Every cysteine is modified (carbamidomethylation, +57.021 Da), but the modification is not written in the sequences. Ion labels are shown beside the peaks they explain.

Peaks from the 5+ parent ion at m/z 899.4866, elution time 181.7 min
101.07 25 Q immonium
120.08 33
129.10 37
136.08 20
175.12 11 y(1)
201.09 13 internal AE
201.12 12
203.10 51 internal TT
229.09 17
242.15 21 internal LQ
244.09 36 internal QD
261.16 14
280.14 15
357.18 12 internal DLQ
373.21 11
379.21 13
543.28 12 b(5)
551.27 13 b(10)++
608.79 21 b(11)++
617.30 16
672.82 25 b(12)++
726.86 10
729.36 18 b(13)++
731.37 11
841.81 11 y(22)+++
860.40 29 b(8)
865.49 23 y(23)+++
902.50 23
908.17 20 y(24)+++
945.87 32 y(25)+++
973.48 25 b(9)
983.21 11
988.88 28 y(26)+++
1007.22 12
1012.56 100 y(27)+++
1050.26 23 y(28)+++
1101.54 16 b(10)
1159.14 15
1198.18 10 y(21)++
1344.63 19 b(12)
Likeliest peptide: KLDGETTDLQDQIAELQAQIDELKLQLAKKEEELQGALAR via the M+1 peak (85%)
PTMs: none
Calculated mass: 4491.3708 Da
Protein: Myosin-10 (MYH10, P35580)
Organism: Homo sapiens
Neutral mass: 4492.397 Da (M+1 peak)
Residues whose order the peaks leave open: K1-E5, T6-D8, I20-A39

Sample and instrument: Sample organism: Homo sapiens. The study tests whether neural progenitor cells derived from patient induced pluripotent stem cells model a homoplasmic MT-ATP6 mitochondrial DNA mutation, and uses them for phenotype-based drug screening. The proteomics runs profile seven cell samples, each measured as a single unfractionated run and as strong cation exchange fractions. The digestion used trypsin. Fragmented using HCD.